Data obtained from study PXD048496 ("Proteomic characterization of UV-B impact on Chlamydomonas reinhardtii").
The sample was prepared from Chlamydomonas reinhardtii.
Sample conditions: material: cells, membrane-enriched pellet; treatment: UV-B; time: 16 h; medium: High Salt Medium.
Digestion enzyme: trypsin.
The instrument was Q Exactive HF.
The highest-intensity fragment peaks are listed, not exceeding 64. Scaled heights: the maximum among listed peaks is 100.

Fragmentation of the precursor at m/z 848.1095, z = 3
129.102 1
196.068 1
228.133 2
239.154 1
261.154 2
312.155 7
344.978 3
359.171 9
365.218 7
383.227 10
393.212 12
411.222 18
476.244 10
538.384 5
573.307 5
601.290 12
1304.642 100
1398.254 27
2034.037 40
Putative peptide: [-17.0265]-QVTVVPFNLEKPAEFEAAIGSANK, uncertain, 60%; alternatively another sequence or form, uncertain, 40%
Precursor neutral mass: 2541.307 Da
Fragment ions: 1304.642 (y13) | 411.222 (b4) | 393.212 (b4-H2O) | 383.227 (a4) | 476.244 (y5) | 359.171 (internal-PFN) | 312.155 (b3) | 261.154 (y2) | 228.133 (internal-NL) | 129.102 (y1-H2O)